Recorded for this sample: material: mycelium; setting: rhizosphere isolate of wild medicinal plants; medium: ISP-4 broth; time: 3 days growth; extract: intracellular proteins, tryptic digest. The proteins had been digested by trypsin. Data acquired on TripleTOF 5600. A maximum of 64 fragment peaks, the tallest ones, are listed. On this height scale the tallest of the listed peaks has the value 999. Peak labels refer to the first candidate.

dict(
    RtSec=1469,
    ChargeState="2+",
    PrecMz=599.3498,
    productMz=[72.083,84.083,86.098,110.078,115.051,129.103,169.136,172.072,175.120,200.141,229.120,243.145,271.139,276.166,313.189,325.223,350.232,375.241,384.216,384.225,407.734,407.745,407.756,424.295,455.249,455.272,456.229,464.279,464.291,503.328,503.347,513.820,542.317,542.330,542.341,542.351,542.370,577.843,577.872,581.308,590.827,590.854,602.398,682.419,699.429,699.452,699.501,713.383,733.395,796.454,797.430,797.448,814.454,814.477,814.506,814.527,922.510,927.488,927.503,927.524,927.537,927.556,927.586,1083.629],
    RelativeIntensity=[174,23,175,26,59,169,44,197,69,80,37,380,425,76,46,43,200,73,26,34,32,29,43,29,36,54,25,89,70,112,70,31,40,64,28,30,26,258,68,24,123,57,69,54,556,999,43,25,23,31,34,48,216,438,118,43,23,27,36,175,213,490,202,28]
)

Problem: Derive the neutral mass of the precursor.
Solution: 1196.685 Da, i.e. (m/z − 1.00728) × 2.

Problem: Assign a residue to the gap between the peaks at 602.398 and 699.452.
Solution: The separation is 97.054, consistent with proline (P) at residue mass 97.053.

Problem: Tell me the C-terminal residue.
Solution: Arginine (R)

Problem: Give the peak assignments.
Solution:
175.120	y_1 +R
276.166	y_2 +T
375.241	y_3 +V
503.328	y_4 +K
602.398	y_5 +V
699.452	y_6 +P
350.232	y_6 2+
814.477	y_7 +D
407.745	y_7 2+
927.556	y_8 +I
464.279	y_8 2+
513.820	y_9 2+ +V
542.330	y_10 2+ +G
115.051	b_1 +[+43.0058]-A
172.072	b_2 +G
271.139	b_3 +V
384.225	b_4 +I
682.419	y_6-NH3
796.454	y_7-H2O
797.448	y_7-NH3
455.272	y_8-H2O 2+
243.145	a_3
590.827	precursor-NH3 2+
229.120	internal-ID
325.223	internal-PVK
424.295	internal-PVKV
72.083	Imm-V
86.098	Imm-L/I

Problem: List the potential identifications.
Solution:
- [+43.0058]-AGVIDPVKVTR, probability 0.85
- anything else, probability 0.15